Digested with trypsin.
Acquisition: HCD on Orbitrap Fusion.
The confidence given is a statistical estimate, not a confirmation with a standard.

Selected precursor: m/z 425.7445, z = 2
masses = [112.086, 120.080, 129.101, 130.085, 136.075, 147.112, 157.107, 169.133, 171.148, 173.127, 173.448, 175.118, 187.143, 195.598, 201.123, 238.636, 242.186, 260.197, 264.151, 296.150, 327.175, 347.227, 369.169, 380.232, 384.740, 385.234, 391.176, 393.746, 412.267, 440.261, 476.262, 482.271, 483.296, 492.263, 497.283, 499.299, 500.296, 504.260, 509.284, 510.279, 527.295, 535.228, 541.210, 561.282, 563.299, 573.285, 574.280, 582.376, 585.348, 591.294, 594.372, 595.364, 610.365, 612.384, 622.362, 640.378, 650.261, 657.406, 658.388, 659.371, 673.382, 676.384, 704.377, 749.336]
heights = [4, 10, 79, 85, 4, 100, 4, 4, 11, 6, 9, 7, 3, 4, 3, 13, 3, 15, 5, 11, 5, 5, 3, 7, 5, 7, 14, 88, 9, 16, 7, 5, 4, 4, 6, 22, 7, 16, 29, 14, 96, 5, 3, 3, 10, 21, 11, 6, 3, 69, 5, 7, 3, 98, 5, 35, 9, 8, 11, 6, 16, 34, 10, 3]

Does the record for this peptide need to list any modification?
Yes, this peptide has oxidation on M2.

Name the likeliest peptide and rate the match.
RM[+15.9949]SLSIK
Reliability: 98%

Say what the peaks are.
y1 (147.112), b5-CH4SO (527.295), precursor-CH4SO++ (393.746), y1-NH3 (130.085), y1-H2O (129.101), b5 (591.294), b6-CH4SO (640.378), a6 (676.384), b5-H2O (573.285), b4 (504.260), b4-CH4SO (440.261), y2 (260.197), b3 (391.176), b5++ (296.150), a5 (563.299), b6 (704.377), a4 (476.262), b3-CH4SO (327.175), y3 (347.227), imm. R-NH3 (112.086), y2-H2O (242.186)

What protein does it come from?
DNA-directed RNA polymerase subunit alpha (rpoA, Q8RE44), residues 98 to 104.

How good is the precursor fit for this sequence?
theoretical_mz=425.7444; error=+0.3 ppm.